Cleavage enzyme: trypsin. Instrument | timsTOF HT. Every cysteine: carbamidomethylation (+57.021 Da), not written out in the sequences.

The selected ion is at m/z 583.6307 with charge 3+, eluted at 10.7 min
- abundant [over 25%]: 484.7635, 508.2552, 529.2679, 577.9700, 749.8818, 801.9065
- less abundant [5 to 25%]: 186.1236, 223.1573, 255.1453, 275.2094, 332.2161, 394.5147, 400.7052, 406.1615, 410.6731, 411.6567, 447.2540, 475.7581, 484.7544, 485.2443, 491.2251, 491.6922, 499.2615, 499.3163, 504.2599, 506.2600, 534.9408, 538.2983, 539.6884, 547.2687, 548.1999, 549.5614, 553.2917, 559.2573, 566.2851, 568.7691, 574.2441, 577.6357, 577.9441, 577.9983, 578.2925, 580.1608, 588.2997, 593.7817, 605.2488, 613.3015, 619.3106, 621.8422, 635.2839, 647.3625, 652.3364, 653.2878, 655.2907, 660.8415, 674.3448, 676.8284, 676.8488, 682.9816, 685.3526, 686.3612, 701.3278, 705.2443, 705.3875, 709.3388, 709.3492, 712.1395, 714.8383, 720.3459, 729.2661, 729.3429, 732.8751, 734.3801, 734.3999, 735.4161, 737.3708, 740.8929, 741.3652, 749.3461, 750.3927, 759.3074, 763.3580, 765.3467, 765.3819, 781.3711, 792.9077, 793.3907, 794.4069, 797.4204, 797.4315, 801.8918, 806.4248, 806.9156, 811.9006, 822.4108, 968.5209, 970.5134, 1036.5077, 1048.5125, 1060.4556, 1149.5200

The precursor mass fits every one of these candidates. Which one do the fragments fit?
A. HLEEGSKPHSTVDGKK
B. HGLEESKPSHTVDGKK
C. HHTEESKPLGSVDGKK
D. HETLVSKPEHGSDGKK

Selected: A, HLEEGSKPHSTVDGKK. b and y ions with a match: 14 for A, 10 for B, 5 for C and 5 for D.

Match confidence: 0.99
Assigned peaks: 223.1573 is a2, 275.2094 is y2, 447.2540 is y4, 475.7581 is y9-H2O++, 484.7635 is y9++, 491.2251 is b4-H2O, 508.2552 is b9++, 577.6357 is parent-H2O+++, 577.9700 is parent-NH3+++, 593.7817 is b11-NH3++, 635.2839 is b6-H2O, 647.3625 is y6, 653.2878 is b6, 676.8488 is y13-NH3++, 685.3526 is y13++, 709.3388 is b13++, 729.3429 is b14-NH3++, 734.3999 is y7, 741.3652 is y14-NH3++, 749.8818 is y14++, 781.3711 is b7, 792.9077 is b15-H2O++, 793.3907 is b15-NH3++, 797.4204 is y15-H2O++, 801.8918 is b15++, 806.4248 is y15++, 968.5209 is y9